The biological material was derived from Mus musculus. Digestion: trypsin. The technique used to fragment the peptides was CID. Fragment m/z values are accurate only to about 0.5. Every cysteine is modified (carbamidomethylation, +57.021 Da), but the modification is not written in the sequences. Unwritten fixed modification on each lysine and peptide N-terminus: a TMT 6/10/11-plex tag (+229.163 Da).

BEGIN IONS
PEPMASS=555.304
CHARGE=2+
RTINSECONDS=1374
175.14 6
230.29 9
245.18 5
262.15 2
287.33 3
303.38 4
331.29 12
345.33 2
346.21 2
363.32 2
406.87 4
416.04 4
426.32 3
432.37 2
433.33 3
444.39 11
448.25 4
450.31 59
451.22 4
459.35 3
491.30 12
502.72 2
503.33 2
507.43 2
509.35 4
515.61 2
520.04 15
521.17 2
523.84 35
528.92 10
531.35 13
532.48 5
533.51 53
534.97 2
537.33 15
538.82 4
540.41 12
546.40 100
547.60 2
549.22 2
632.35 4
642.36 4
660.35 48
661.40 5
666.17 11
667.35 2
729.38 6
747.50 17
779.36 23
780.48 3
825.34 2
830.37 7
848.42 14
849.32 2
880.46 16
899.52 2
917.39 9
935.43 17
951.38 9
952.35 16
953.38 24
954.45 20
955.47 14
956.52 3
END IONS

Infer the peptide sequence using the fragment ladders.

A neutral mass of 1108.593 Da follows from the precursor at m/z 555.304 with charge 2+.

The y series is read from the C-terminus and starts from water plus a proton (19.018):
y1 175.14: +156.12 = R
y2 262.15: +87.01 = S
y3 363.32: +101.17 = T
y4 450.31: +86.99 = S
y6 666.17: +215.86 = a mass that would fit D + T, or E + S
y7 779.36: +113.19 = L/I
From the final y ion to the whole peptide (MH+): 330.24 = T with the terminal +229.16

From the N-terminus, the b series, with one proton (1.007) as its origin:
b1 331.29: +330.28 = T with the terminal +229.16
b2 444.39: +113.10 = L/I
b3 531.35: +86.96 = S
b4 660.35: +129.00 = E
b5 747.50: +87.15 = S
b6 848.42: +100.92 = T
b7 935.43: +87.01 = S
The whole peptide (MH+ - H2O) lies 156.16 above the last b ion, matching R

TISESTSR matches; calculated mass 1108.593 Da. The ladders do not distinguish L from I.

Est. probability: 99%
Ions assigned:
175.14	y1
245.18	y2-NH3
262.15	y2
331.29	b1
345.33	y3-H2O
346.21	y3-NH3
363.32	y3
426.32	b2-H2O
433.33	y4-NH3
444.39	b2
450.31	y4
451.22	y4 M+1
503.33	a3
531.35	b3
532.48	b3 M+1
546.40	p-H2O^2
632.35	a4
642.36	b4-H2O
660.35	b4
661.40	b4 M+1
666.17	y6
667.35	y6 M+1
729.38	b5-H2O
747.50	b5
779.36	y7
780.48	y7 M+1
830.37	b6-H2O
848.42	b6
849.32	b6 M+1
917.39	b7-H2O
935.43	b7